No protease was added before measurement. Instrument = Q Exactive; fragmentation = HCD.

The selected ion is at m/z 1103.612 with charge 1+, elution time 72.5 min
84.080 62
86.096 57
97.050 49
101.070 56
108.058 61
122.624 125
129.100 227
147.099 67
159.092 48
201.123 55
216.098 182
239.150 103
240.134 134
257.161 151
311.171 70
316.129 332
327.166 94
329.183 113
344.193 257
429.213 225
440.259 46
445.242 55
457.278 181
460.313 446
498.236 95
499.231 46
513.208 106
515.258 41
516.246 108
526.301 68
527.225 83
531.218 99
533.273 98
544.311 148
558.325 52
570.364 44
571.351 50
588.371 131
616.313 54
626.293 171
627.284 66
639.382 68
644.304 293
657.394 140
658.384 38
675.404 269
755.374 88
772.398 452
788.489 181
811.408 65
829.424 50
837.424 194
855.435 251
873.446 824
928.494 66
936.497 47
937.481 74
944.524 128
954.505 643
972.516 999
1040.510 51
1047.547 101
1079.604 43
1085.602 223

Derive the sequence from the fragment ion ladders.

The precursor m/z of 1103.612 at charge 1+ translates to a neutral mass of 1102.605 Da.

The y-ion series, read from the C-terminus, with a start of 19.018 (water plus a proton):
y? 460.313: +441.295 = a stretch that the mass alone does not identify
y? 588.371: +128.058 = Q
y? 675.404: +87.033 = S
y? 788.489: +113.085 = L/I
Going from the last y ion to the whole peptide (MH+): 315.12 = a gap that fits E + W (order open)

b series read N-terminus first; origin at a proton (1.007):
b2 316.129: +315.122 = a gap that fits E + W (order open)
b3 429.213: +113.084 = L/I
b4 516.246: +87.033 = S
b5 644.304: +128.058 = Q
b6 772.398: +128.094 = K
b7 873.446: +101.048 = T
b8 972.516: +99.070 = V
Gap between the last b ion and the whole peptide (MH+, less water): 113.09 = L/I

These singly charged ions give only part of the sequence: [315.122 Da]LSQKTVL. Read L as L or I.

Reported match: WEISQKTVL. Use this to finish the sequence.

WE accounts for the 315.122 gap (calc. 315.122).
Its calculated mass is 1102.602 Da, and the precursor gives 1102.605.

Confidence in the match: 0.99
Assignments: 460.31: y4+ | 588.37: y5+ | 675.40: y6+ | 788.49: y7+ | 316.13: b2+ | 429.21: b3+ | 516.25: b4+ | 644.30: b5+ | 772.40: b6+ | 873.45: b7+ | 972.52: b8+ | 570.36: y5-H2O+ | 571.35: y5-NH3+ | 657.39: y6-H2O+ | 498.24: b4-H2O+ | 626.29: b5-H2O+ | 627.28: b5-NH3+ | 755.37: b6-NH3+ | 855.44: b7-H2O+ | 954.51: b8-H2O+ | 616.31: a5+ | 944.52: a8+ | 1085.60: prec-H2O+ | 201.12: internal-IS | 216.10: internal-SQ | 257.16: internal-QK | 311.17: internal-ISQ-H2O | 329.18: internal-ISQ | 344.19: internal-SQK | 445.24: internal-SQKT | 457.28: internal-ISQK | 84.08: imm K-NH3 | 86.10: imm L/I | 101.07: imm Q | 159.09: imm W